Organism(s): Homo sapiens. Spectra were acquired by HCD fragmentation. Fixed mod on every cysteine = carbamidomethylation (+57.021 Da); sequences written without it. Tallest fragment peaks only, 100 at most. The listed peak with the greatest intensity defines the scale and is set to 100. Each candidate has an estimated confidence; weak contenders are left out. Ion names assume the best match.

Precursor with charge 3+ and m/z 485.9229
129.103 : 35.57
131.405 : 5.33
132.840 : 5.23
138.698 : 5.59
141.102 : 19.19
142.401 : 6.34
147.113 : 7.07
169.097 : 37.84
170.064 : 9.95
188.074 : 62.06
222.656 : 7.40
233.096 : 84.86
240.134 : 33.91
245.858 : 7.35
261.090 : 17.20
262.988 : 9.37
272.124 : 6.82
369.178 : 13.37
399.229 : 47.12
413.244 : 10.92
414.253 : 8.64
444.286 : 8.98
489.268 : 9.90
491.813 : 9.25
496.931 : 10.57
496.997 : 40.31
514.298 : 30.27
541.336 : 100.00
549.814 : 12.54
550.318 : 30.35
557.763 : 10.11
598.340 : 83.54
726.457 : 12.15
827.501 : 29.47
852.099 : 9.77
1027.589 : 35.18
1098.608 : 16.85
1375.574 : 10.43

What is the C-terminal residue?
It is lysine (K).

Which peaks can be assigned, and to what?
y1-H2O 129.103
int(PA-CO) 141.102
y1 147.113
int(PA) 169.097
a2 233.096
int(PAA) 240.134
b2 261.090
int(AAE) 272.124
int(EPAA) 369.178
y12+++ 399.229
y8++ 414.253
y4 444.286
y10++ 514.298
y5 541.336
y11++ 549.814
y12++ 598.340
y7 726.457
y8 827.501
y10 1027.589
y11 1098.608

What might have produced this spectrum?
MEPAAETGKPPTVK
Chance of being right: 99%
Other contenders: none in contention